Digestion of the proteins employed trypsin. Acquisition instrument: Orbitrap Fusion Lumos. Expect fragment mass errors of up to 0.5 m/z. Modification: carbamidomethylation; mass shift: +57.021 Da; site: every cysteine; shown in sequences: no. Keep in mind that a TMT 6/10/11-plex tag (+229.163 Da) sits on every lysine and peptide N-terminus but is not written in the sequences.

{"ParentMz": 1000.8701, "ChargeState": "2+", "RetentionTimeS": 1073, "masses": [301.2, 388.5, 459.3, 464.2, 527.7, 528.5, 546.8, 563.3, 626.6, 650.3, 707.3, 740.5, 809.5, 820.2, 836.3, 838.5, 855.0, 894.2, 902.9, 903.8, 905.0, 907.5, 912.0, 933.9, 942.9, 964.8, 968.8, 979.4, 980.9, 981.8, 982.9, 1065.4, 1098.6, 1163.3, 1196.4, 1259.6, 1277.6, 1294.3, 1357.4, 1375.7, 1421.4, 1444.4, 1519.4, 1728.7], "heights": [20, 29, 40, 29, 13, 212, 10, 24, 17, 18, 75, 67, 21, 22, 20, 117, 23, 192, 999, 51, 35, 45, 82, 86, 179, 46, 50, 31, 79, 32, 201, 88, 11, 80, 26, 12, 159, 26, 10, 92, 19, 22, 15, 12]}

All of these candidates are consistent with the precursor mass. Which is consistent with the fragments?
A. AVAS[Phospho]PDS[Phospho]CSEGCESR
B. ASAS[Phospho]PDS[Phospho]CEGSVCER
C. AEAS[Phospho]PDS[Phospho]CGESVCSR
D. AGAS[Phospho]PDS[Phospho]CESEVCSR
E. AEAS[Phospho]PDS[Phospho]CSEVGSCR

The peptide is ASAS[Phospho]PDS[Phospho]CEGSVCER (B).

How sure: 0.99
Annotation: 464.2 -> y3; 563.3 -> y4; 650.3 -> y5; 707.3 -> y6; 836.3 -> y7; 1163.3 -> y9; 1375.7 -> y11; 301.2 -> b1; 388.5 -> b2; 459.3 -> b3; 838.5 -> b6; 1294.3 -> b9; 979.4 -> y8-17; 1065.4 -> y9-98; 1277.6 -> y11-98; 1444.4 -> y12-98; 528.5 -> b4-98; 740.5 -> b6-98; 820.2 -> b6-18; 907.5 -> b7-98; 1196.4 -> b9-98; 1728.7 -> b14-98